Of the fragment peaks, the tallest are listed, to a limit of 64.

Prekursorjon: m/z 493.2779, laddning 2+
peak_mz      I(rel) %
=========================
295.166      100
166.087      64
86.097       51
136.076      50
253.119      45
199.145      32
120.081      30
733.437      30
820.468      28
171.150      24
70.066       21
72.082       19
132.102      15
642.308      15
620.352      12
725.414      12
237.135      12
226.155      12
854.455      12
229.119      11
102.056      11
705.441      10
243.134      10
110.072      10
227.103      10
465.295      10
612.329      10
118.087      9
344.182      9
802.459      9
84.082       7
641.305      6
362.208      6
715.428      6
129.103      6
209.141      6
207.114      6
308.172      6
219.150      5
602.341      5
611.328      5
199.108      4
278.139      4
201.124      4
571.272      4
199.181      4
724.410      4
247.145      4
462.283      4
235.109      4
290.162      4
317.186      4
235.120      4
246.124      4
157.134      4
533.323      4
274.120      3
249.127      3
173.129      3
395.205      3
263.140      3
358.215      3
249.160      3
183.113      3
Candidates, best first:
* KPHVASLSF 99%
PTMs: none
Calculated mass: 984.5393 Da
Error: +2.0 ppm
Share of listed intensity explained: 49%
Bonds covered: 6 of 8
Measured neutral mass: 984.541 Da
Order not shown by the fragments: K1-P2, H3-V4
Peak annotations:
| m/z | ion |
|---|---|
| 70.066 | P immonium |
| 72.082 | V immonium |
| 84.082 | K-NH3 immonium |
| 86.097 | L/I immonium |
| 110.072 | H immonium |
| 120.081 | F immonium |
| 166.087 | y1 |
| 173.129 | int. SL-CO |
| 183.113 | int. SL-H2O |
| 201.124 | int. SL |
| 209.141 | int. HV-CO |
| 226.155 | b2 |
| 235.109 | y2-H2O |
| 235.120 | int. PH |
| 237.135 | int. HV |
| 253.119 | y2 |
| 308.172 | int. HVA |
| 358.215 | b7-H2O++ |
| 395.205 | int. HVAS |
| 462.283 | b4 |
| 533.323 | b5 |
| 602.341 | b6-H2O |
| 620.352 | b6 |
| 705.441 | a7 |
| 715.428 | b7-H2O |
| 733.437 | b7 |
| 802.459 | b8-H2O |
| 820.468 | b8 |

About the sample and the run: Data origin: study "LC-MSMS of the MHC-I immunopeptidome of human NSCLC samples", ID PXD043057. Sample from Homo sapiens. Conditions of this sample: material: lung tumor tissue; clinical group: non-small cell lung carcinoma; extract: MHC class I immunoprecipitation (W6/32), eluted peptides. The experiment did not involve protease digestion of the sample. MS/MS acquired on orbitrap.